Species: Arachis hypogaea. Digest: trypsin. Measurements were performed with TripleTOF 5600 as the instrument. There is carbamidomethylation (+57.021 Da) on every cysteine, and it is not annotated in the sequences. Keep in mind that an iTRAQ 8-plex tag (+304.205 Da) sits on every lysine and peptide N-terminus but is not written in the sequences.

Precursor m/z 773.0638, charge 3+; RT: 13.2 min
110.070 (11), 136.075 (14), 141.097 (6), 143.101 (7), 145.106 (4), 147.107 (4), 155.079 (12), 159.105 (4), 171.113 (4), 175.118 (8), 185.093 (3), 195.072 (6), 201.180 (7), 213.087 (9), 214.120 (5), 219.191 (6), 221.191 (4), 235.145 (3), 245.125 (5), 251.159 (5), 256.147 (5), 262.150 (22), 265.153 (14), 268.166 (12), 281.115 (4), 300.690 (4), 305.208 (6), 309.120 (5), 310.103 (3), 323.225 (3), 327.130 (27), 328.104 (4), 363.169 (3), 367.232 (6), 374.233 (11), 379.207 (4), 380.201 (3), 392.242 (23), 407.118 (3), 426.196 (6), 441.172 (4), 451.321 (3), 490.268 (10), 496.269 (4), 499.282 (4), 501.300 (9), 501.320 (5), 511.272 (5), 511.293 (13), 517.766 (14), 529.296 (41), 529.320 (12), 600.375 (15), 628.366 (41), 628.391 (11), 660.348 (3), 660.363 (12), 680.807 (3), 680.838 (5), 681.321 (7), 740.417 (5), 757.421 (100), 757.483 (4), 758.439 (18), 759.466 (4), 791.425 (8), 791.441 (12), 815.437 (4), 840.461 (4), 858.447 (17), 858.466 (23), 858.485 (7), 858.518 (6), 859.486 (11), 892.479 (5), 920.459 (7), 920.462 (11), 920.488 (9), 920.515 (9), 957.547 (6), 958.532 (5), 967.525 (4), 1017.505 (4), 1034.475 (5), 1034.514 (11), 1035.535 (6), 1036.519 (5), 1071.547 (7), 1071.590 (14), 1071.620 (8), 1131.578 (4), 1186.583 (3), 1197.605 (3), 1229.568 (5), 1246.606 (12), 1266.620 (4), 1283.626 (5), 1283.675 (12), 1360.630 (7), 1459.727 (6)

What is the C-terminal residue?
That is arginine (R).

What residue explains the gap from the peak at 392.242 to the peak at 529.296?
The gap comes to 137.054. The residue that fits is histidine (H), residue mass 137.059.

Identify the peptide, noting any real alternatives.
SHVYENPDNVTPGIVESR (almost certain, 99%)

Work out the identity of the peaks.
110.07 Imm-H; 136.08 Imm-Y; 171.11 int. GI; 175.12 y1; 185.09 int. PD-CO; 213.09 int. PD; 214.12 int. NV; 245.13 y2-NH3; 256.15 b2-H2O²⁺; 262.15 y2; 265.15 b2²⁺; 268.17 int. PGI; 327.13 int. NPD; 367.23 int. PGIV; 379.21 y7²⁺; 392.24 b1; 426.20 int. PDNV; 441.17 int. NPDN; 490.27 y4; 501.30 a2; 511.29 b2-H2O; 517.77 b6²⁺; 529.30 b2; 600.38 a3; 628.37 b3; 660.36 y6; 680.84 b9²⁺; 757.42 y7; 791.44 b4; 840.46 y8-H2O; 858.47 y8; 892.48 a5; 920.49 b5; 957.55 y9; 1017.51 b6-NH3; 1034.51 b6; 1071.59 y10; 1131.58 b7; 1186.58 y11; 1229.57 b8-NH3; 1246.61 b8; 1266.62 y12-NH3; 1283.68 y12; 1360.63 b9; 1459.73 b10

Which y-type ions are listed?
y1, y2, y4, y6, y7, y8, y9, y10, y11 and y12.